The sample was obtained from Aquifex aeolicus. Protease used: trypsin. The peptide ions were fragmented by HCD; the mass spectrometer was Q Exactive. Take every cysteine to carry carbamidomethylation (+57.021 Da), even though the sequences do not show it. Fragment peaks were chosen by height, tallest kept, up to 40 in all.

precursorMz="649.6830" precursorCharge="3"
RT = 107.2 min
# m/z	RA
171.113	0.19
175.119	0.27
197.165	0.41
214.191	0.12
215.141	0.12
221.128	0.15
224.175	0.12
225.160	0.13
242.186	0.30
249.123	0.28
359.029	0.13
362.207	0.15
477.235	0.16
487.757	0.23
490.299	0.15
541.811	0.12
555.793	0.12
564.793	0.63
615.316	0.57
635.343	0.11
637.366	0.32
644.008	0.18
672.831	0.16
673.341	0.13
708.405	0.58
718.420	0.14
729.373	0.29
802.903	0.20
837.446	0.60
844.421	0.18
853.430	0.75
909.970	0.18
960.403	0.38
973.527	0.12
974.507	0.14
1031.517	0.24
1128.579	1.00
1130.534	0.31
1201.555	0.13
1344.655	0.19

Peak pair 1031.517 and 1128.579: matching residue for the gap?
Here the gap is 97.062, a match for proline (P) with its residue mass of 97.053.

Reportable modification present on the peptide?
No, none.

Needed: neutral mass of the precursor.
1946.027 Da. Working: subtract the proton mass 1.00728 from the m/z, then multiply by 3.

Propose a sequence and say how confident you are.
KITFLDTPGHEAFTTLR (prob. 0.99)

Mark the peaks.
175.119 [y1], 214.191 [a2], 215.141 [int IT], 221.128 [int TF-CO], 224.175 [b2-H2O], 225.160 [b2-NH3], 242.186 [b2], 249.123 [int TF], 362.207 [int ITF], 477.235 [int TFLD], 487.757 [y8(2+)], 490.299 [b4], 555.793 [b10(2+)], 564.793 [y10(2+)], 615.316 [y11(2+)], 637.366 [y5], 644.008 [precursor-NH3(3+)], 672.831 [y12(2+)], 708.405 [y6], 718.420 [b6], 729.373 [b13(2+)], 802.903 [y14(2+)], 837.446 [y7], 844.421 [y15-H2O(2+)], 853.430 [y15(2+)], 909.970 [y16(2+)], 973.527 [b9], 974.507 [y8], 1031.517 [y9], 1128.579 [y10], 1344.655 [y12]

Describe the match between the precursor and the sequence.
Against the calculated m/z of 649.6827, the error is +0.5 ppm.

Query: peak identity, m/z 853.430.
Ion y15(2+) is the peak at m/z 853.430: the last 15 residues (TFLDTPGHEAFTTLR), charge 2+.

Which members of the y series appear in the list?
y1, y5, y6, y7, y8, y9, y10, y11, y12, y14, y15 and y16.